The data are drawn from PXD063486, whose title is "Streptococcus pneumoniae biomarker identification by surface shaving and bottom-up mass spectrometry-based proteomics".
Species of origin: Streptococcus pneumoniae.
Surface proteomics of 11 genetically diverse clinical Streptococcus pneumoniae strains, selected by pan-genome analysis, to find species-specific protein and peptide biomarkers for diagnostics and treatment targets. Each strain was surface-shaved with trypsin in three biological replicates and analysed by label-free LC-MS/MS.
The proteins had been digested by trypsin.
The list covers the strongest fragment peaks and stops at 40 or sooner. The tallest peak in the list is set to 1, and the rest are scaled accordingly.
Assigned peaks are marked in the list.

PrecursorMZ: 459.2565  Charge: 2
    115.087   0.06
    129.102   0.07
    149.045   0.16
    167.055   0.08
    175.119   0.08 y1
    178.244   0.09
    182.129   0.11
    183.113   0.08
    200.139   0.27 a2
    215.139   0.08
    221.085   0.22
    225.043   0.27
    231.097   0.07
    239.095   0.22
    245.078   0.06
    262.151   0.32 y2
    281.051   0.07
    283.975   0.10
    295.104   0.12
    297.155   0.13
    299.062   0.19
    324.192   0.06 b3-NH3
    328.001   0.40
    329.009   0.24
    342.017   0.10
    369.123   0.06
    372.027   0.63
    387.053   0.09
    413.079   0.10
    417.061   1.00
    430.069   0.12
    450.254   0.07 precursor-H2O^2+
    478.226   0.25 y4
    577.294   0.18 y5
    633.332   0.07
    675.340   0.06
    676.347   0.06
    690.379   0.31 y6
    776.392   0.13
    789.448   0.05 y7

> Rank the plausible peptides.
- QVLVTDSR (almost certain, 99%)

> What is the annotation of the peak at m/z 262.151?
Peak at m/z 262.151, assigned y2: the last 2 residues (SR), charge 1+.

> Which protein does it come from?
Aminopeptidase P (pepP, A0A4J2E476), residues 48 to 55; number of other genes with the same peptide: 7.

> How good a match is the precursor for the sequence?
With a calculated m/z of 459.2562, the error comes to +0.7 ppm.

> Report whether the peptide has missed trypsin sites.
Zero.